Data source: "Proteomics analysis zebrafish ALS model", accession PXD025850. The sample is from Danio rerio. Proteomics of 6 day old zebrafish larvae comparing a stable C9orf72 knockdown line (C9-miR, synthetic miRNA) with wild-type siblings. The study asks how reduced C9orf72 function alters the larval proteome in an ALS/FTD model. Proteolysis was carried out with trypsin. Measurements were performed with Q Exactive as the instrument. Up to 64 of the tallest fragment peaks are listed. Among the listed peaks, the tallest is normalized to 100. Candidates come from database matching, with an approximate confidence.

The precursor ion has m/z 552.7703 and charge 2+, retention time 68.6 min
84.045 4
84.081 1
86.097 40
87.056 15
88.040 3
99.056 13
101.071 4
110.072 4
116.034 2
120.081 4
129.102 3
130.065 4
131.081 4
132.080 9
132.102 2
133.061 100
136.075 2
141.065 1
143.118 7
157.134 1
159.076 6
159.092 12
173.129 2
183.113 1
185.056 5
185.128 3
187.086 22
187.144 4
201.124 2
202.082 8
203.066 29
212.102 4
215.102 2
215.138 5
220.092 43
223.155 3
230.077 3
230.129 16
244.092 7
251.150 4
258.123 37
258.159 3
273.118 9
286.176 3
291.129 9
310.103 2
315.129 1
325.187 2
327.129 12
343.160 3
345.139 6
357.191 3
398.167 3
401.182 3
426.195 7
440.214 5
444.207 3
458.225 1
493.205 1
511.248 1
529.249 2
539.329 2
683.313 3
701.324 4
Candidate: AWVDQTIASN - secure, 99%
Mods: none; Elemental formula: C48H73N13O17; Calculated mass: 1103.5247 Da; Intensity explained: 76%; Bonds covered: 6 of 9; Order not fixed by the main ion series: A1-W2, D4-T6
Peak labels: 133.061 (y(1)) | 220.092 (y(2)) | 291.129 (y(3)) | 258.123 (b(2)) | 357.191 (b(3)) | 701.324 (b(6)) | 116.034 (y(1)-NH3) | 202.082 (y(2)-H2O) | 203.066 (y(2)-NH3) | 273.118 (y(3)-H2O) | 683.313 (b(6)-H2O) | 230.129 (a(2)) | 131.081 (int(AS-CO)) | 141.065 (int(AS-H2O)) | 157.134 (int(IA-CO)) | 159.076 (int(AS)) | 185.128 (int(IA)) | 187.144 (int(TI-CO)) | 215.102 (int(VD)) | 215.138 (int(TI)) | 244.092 (int(DQ)) | 286.176 (int(TIA)) | 327.129 (int(DQT-H2O)) | 343.160 (int(VDQ)) | 345.139 (int(DQT)) | 401.182 (int(WVD)) | 444.207 (int(VDQT)) | 458.225 (int(DQTI)) | 84.045 (imm(Q-NH3)) | 86.097 (imm(L/I)) | 87.056 (imm(N)) | 88.040 (imm(D)) | 101.071 (imm(Q)) | 159.092 (imm(W))